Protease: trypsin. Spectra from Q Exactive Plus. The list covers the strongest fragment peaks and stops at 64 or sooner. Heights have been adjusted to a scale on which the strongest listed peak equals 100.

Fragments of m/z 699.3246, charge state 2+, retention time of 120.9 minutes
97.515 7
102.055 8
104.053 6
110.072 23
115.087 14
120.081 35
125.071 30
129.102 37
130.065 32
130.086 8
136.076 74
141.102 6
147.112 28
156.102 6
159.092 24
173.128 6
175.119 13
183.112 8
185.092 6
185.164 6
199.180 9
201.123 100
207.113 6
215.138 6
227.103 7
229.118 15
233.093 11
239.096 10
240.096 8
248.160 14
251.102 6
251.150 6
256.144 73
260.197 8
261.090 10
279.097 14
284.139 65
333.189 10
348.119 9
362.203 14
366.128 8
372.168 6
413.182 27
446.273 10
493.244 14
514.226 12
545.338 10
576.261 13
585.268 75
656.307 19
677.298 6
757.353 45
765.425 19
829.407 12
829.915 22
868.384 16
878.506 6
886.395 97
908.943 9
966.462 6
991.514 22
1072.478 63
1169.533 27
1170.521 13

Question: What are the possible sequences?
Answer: DIPWETYMNTK, 0.99

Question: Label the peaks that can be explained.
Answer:
102.055 → Imm-E
104.053 → Imm-M
129.102 → y1-H2O
130.086 → y1-NH3
136.076 → Imm-Y
147.112 → y1
159.092 → Imm-W
201.123 → a2
229.118 → b2
248.160 → y2
256.144 → internal PW-CO
284.139 → internal PW
362.203 → y3
413.182 → internal PWE
493.244 → y4
514.226 → internal PWET
576.261 → y9-H2O 2+
585.268 → y9 2+
656.307 → y5
757.353 → y6
868.384 → y7-H2O
886.395 → y7
1072.478 → y8
1169.533 → y9